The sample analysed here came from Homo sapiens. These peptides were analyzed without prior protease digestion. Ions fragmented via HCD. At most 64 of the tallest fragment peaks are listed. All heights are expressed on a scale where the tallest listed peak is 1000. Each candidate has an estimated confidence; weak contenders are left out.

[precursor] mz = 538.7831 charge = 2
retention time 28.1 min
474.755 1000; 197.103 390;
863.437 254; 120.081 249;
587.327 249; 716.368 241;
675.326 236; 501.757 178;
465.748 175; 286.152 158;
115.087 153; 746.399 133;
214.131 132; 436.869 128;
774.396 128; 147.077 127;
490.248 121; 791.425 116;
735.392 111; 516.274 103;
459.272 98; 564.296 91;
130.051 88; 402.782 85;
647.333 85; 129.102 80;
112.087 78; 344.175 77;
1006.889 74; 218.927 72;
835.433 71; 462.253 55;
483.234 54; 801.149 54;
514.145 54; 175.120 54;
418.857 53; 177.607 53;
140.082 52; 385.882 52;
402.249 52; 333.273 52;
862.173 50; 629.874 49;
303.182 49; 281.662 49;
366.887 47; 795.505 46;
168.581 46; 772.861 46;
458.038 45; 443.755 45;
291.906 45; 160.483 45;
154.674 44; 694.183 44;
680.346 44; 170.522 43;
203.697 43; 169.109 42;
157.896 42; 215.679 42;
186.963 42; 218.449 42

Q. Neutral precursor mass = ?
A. Applying (m/z − 1.00728) × 2 yields 1075.552 Da.

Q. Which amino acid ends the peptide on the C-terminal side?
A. Residue: glutamine (Q).

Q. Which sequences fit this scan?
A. GRFEGQVRQ
Probability: 0.99

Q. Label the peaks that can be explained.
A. 197.103 b2-NH3, 863.437 y7, 120.081 immonium F, 587.327 y5, 716.368 y6, 675.326 b6, 501.757 y8-NH3 2+, 465.748 b8 2+, 286.152 y2-NH3, 746.399 a7, 214.131 b2, 774.396 b7, 147.077 y1, 490.248 b4, 130.051 y1-NH3, 647.333 a6, 112.087 immonium R-NH3, 344.175 b3-NH3, 402.249 y3, 303.182 y2

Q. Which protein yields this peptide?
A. Menin (MEN1, O00255), residues 445 to 453.